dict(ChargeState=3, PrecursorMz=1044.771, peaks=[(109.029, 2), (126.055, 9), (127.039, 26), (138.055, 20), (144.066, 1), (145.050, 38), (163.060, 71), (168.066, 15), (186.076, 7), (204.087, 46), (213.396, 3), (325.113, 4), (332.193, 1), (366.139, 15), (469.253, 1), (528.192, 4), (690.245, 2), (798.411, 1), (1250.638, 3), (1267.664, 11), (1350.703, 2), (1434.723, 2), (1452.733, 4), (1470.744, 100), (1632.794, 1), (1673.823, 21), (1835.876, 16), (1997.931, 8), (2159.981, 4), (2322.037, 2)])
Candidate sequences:
* ILN(+1864.63)ESELHGQK (90%)
Modifications: an N-glycan of composition HexNAc2Hex9 on N3
Protein: Peptide-N4-(N-acetyl-beta- glucosaminyl)asparagine amidase A-like (LOC104220039, A0A1U7W3D8)
Location: 219-229
Order not shown by the fragments: I1-E4, S5-L7, G9-K11
Marked peaks:
* 138.06 = oxonium HexNAc fragment
* 144.07 = oxonium HexNAc fragment
* 168.07 = oxonium HexNAc-2H2O
* 186.08 = oxonium HexNAc-H2O
* 204.09 = oxonium HexNAc
* 332.19 = y3
* 366.14 = oxonium HexHexNAc
* 469.25 = y4
* 528.19 = oxonium Hex2HexNAc
* 798.41 = y7
* 1267.66 = Y0
* 1470.74 = Y1
* 1673.82 = Y2
* 1835.88 = Y3
* 1997.93 = Y4
* 2159.98 = Y5

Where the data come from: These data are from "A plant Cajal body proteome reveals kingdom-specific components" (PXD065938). The sample under study is from Nicotiana benthamiana. Recorded for this sample: material: leaf; extract: streptavidin-enriched biotinylated proteins; treatment: biotin labelling; method: Q Exactive HF, top7; pooled peak list. For digestion, trypsin was used. The software merged each recognised isotope cluster into one peak at charge 1.